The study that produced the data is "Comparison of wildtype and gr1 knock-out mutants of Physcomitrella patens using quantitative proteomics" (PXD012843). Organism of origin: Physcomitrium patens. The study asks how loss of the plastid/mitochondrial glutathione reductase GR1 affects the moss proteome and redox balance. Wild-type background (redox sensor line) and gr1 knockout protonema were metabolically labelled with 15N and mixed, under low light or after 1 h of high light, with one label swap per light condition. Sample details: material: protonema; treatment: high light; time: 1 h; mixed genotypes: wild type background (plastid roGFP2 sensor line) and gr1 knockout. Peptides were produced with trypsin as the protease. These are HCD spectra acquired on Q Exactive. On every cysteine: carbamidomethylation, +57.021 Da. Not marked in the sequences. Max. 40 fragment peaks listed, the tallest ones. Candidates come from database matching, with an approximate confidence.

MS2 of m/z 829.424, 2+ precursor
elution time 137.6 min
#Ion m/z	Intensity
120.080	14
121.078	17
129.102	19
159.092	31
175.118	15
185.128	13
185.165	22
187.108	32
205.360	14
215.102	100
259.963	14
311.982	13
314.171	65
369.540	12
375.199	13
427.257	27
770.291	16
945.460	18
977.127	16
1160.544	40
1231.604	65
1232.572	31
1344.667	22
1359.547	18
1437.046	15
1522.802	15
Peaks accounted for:
- 175.12: y1 +R
- 375.20: y3 +AE
- 945.46: y8
- 1160.54: y10 +NT
- 1231.60: y11 +A
- 1344.67: y12 +I
- 215.10: b2 +DV
- 314.17: b3 +V
- 427.26: b4 +I
- 187.11: a2
- 185.13: int(IA)
Candidate: DVVIANTDNVLEAER - 0.99
Formula: C69H116N20O27 | Theoretical neutral mass: 1656.8319 Da | Intensity explained: 61% | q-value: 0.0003 | Precursor neutral mass: 1656.833 Da